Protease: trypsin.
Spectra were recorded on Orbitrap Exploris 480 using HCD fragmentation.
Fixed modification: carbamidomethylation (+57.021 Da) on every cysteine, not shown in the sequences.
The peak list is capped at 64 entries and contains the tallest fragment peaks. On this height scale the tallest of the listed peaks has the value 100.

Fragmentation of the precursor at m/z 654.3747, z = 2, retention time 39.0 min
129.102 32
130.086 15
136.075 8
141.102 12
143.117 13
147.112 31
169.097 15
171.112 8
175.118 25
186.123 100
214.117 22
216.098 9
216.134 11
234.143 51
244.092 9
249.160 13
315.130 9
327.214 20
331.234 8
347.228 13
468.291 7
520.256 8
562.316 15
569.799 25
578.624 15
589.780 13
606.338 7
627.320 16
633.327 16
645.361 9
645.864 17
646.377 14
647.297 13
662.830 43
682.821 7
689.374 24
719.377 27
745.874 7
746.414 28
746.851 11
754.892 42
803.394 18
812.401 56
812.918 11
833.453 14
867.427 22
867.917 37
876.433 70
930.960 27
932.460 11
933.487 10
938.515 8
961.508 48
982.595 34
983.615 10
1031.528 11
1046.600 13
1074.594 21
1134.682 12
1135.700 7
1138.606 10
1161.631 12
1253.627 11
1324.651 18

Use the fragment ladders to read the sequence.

For the precursor at m/z 654.3747 in charge state 2+, the neutral mass is 1306.735 Da.

From the C-terminus, the y series, with water plus one proton (19.018) as its origin:
y1 147.112: +128.094 = K
y2 234.143: +87.031 = S
y3 347.228: +113.085 = L/I
y5 562.316: +215.088 = perhaps N + T, or Q + S (order unknown)
From the last y ion to the intact peptide (MH+): 745.43 = a gap, not read here

b ladder as read from the N-terminus, with a proton (1.007) as the base:
b ion 520.256: +519.249 = a gap, not read here
b ion 633.327: +113.071 = L/I
b ion 746.414: +113.087 = L/I
b ion 833.453: +87.039 = S
b ion 961.508: +128.055 = Q
b ion 1074.594: +113.086 = L/I
b ion 1161.631: +87.037 = S
Remaining mass between the last b ion and MH+ - H2O: 128.10 = K

Reading, N- to C-terminus: [gap 519.249]LLSQLSK (unresolved stretches are given as masses). Any L could be I.

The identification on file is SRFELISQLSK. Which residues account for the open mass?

519.249 Da is SRFE, whose residues add up to 519.244.
Peptide mass: 1306.725 Da (calculated).

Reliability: 0.90
Assignments: 129.10 = y1-H2O, 130.09 = y1-NH3, 147.11 = y1, 216.13 = y2-H2O, 234.14 = y2, 347.23 = y3, 520.26 = b4, 562.32 = y5, 633.33 = b5, 645.36 = precursor-H2O^2, 645.86 = precursor-NH3^2, 746.41 = b6, 833.45 = b7, 961.51 = b8, 1046.60 = y9-H2O, 1074.59 = b9, 1161.63 = b10